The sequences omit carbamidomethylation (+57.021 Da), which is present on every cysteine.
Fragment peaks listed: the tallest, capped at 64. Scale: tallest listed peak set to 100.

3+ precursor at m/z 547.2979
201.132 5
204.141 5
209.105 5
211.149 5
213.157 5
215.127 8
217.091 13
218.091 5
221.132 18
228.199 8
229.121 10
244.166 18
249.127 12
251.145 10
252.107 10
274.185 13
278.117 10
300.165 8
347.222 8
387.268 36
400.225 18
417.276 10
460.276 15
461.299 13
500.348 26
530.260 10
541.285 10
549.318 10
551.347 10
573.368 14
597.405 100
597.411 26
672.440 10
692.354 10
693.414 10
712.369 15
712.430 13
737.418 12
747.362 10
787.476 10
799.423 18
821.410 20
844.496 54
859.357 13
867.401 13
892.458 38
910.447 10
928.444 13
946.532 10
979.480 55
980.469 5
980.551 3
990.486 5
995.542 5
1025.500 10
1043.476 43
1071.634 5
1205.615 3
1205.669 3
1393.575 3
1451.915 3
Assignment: AILHNYSEDPIIVR, 99%
Modified residues: none
Molecular formula: C74H118N20O22
Calculated monoisotopic mass: 1638.8730 Da
Mass error: -0.7 ppm
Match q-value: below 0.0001
Residues the ladder does not order: A1-H4, V13-R14
Assigned peaks:
201.132 5 unassigned
204.141 5 unassigned
209.105 5 unassigned
211.149 5 unassigned
213.157 5 unassigned
215.127 8 unassigned
217.091 13 unassigned
218.091 5 unassigned
221.132 18 unassigned
228.199 8 unassigned
229.121 10 unassigned
244.166 18 unassigned
249.127 12 unassigned
251.145 10 unassigned
252.107 10 unassigned
274.185 13 y2
278.117 10 unassigned
300.165 8 unassigned
347.222 8 unassigned
387.268 36 y3
400.225 18 unassigned
417.276 10 unassigned
460.276 15 unassigned
461.299 13 unassigned
500.348 26 y4
530.260 10 unassigned
541.285 10 prec-18^3+
549.318 10 b5
551.347 10 unassigned
573.368 14 unassigned
597.405 100 unassigned
597.411 26 y5
672.440 10 unassigned
692.354 10 unassigned
693.414 10 unassigned
712.369 15 b6
712.430 13 y6
737.418 12 unassigned
747.362 10 unassigned
787.476 10 unassigned
799.423 18 b7
821.410 20 unassigned
844.496 54 unassigned
859.357 13 unassigned
867.401 13 unassigned
892.458 38 unassigned
910.447 10 b8-18
928.444 13 b8
946.532 10 unassigned
979.480 55 unassigned
980.469 5 unassigned
980.551 3 unassigned
990.486 5 unassigned
995.542 5 unassigned
1025.500 10 unassigned
1043.476 43 b9
1071.634 5 unassigned
1205.615 3 y10
1205.669 3 unassigned
1393.575 3 unassigned
1451.915 3 unassigned

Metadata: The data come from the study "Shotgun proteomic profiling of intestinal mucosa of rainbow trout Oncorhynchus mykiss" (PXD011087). Sampled organism(s): Oncorhynchus mykiss. Recorded for this sample: material: posterior intestinal mucosa; treatment: Yersinia ruckeri biotype 2 (A7959-11) bath exposure; time: 3 days post exposure; extract: FASP tryptic digest. The protease used was trypsin. The experiment used TripleTOF 5600 as its mass spectrometer.